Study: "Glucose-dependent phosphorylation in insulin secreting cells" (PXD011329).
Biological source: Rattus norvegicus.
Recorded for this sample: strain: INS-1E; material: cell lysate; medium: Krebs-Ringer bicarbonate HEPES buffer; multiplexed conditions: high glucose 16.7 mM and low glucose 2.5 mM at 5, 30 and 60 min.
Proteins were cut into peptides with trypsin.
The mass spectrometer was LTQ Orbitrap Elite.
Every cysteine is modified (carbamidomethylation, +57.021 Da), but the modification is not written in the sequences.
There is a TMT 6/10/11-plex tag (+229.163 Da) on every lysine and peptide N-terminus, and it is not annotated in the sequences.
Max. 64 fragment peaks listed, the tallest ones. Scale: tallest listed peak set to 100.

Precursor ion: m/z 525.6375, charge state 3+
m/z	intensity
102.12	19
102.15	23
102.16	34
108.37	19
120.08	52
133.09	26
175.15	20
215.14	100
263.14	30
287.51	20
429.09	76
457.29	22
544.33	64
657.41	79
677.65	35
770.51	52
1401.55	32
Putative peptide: LGGSLIVAFEGSPV
Est. probability: 90%
Modifications: only the fixed ones | Calculated monoisotopic mass: 1573.8918 Da | Explained intensity: 49% | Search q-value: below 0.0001 | Measured neutral mass: 1573.891 Da
Peaks accounted for: 120.08 (immonium F); 215.14 (y(2)); 544.33 (b(4)); 657.41 (b(5)); 770.51 (b(6))